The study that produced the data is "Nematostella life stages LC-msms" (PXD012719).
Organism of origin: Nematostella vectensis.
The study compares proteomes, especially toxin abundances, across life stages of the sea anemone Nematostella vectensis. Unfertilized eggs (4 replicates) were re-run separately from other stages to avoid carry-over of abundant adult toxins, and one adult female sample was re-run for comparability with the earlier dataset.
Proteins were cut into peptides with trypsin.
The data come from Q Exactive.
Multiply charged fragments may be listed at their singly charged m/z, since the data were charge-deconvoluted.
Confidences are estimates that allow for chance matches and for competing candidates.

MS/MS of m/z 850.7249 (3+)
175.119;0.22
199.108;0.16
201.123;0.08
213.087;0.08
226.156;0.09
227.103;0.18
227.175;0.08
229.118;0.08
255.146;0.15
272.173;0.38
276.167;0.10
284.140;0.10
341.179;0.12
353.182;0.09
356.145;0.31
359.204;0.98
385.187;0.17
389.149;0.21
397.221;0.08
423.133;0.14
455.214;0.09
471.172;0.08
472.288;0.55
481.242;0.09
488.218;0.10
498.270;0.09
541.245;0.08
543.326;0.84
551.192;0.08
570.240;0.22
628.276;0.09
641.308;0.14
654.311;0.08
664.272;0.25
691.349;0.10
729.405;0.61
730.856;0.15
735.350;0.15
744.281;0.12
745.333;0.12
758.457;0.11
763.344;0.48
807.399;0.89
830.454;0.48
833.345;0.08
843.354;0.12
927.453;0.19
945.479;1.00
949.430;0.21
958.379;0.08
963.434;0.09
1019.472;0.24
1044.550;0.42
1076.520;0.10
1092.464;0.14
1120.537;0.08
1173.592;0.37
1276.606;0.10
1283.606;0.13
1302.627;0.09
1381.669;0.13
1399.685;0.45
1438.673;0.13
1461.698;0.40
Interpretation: GAFC[Carbamidomethyl]DLVWSDPEEVDTWAISPR
How sure: 99%
Formula: C114H164N28O37S
Calculated mass: 2549.1533 Da
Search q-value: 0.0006
Peak labels:
- y1, 175.119
- internal PE-CO, 199.108
- internal IS, 201.123
- internal DP, 213.087
- internal PE, 227.103
- internal DL, 229.118
- y2-NH3, 255.146
- y2, 272.173
- internal PEE, 356.145
- y3, 359.204
- internal C[Carbamidomethyl]DL, 389.149
- internal FC[Carbamidomethyl]D, 423.133
- internal PEEV, 455.214
- internal DPEE, 471.172
- y4, 472.288
- internal C[Carbamidomethyl]DLV, 488.218
- y5, 543.326
- b5, 551.192
- internal PEEVD, 570.240
- b6, 664.272
- y12-H2O(2+), 691.349
- y6, 729.405
- a7, 735.350
- b7-H2O, 745.333
- b7, 763.344
- y7, 830.454
- y8, 945.479
- b8, 949.430
- y9, 1044.550
- y10, 1173.592
- y11, 1302.627
- y12-H2O, 1381.669
- y12, 1399.685